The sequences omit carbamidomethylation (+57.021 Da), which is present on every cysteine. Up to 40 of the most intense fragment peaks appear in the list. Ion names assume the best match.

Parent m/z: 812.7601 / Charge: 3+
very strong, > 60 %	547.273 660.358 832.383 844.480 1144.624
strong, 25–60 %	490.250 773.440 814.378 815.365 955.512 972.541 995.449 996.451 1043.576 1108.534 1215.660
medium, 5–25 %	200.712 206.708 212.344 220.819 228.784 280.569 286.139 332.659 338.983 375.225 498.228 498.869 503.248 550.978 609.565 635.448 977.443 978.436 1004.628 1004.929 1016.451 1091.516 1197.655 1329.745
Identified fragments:
375.23 y3 +LDK
490.25 y4 +D
547.27 y5 +G
660.36 y6 +L
773.44 y7 +I
844.48 y8 +A
972.54 y9 +Q
1043.58 y10 +A
1144.62 y11 +T
1215.66 y12 +A
832.38 b7
995.45 b8 +Y
1108.53 b9 +L
955.51 y9-NH3
1197.66 y12-H2O
814.38 b7-H2O
815.37 b7-NH3
977.44 b8-H2O
1091.52 b9-NH3
286.14 internal LGD
503.25 internal PYEL
996.45 b8 isotope
Peptide call: QNSPYELYLLATAQAILGDLDK
Conf.: 99%
Could also be: -
PTMs: none; Elemental formula: C110H174N26O36; Calculated mass: 2435.2584 Da; Taxon: Saccharomyces cerevisiae; Observed mass: 2435.258 Da

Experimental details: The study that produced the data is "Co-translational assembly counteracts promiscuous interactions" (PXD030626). Organism of origin: Saccharomyces cerevisiae. Sample details: material: affinity pull-down eluate. For digestion, trypsin was used. Acquired on Orbitrap Fusion Lumos. Peaks come from MaxQuant's processed lists, in which most multiply charged fragments are given as 1+.